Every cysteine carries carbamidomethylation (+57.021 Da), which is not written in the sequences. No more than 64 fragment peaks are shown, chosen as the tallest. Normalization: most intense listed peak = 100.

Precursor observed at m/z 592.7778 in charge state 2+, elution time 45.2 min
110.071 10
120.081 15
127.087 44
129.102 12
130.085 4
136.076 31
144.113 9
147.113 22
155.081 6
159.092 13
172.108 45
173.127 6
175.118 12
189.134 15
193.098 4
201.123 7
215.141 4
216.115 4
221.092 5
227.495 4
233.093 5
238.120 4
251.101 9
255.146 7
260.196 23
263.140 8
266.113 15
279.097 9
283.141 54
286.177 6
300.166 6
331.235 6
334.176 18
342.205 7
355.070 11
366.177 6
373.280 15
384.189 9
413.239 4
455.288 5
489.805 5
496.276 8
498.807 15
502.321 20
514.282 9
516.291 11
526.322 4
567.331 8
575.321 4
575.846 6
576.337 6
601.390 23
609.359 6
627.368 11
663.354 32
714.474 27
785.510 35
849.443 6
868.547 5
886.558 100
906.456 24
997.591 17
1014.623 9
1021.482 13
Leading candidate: YDGWFNNLR
Estimated probability: 99%
Other candidates: none
Modifications: none
Theoretical neutral mass: 1183.5411 Da
Mass error: -0.0 ppm
Backbone bonds with an ion: 6 of 8
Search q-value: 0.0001
Protein match: NAD(P)H oxidase (H2O2-forming) (DUOX2, E1BMS3)
Species: Bos taurus
Neutral mass: 1183.541 Da
Order not fixed by the main ion series: N6-L8
Matched peaks: 663.354 (y5) | 136.076 (immonium Y) | 906.456 (y7) | 120.081 (immonium F) | 1021.482 (y8) | 159.092 (immonium W) | 175.118 (y1) | 516.291 (y4) | 251.101 (a2) | 279.097 (b2) | 849.443 (y6)

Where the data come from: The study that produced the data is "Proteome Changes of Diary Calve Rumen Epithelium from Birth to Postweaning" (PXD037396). Source organism: Bos taurus. Recorded for this sample: strain: Holstein; material: rumen epithelium. Digestion of the proteins employed trypsin. MS instrument: Q Exactive HF | fragmentation: HCD.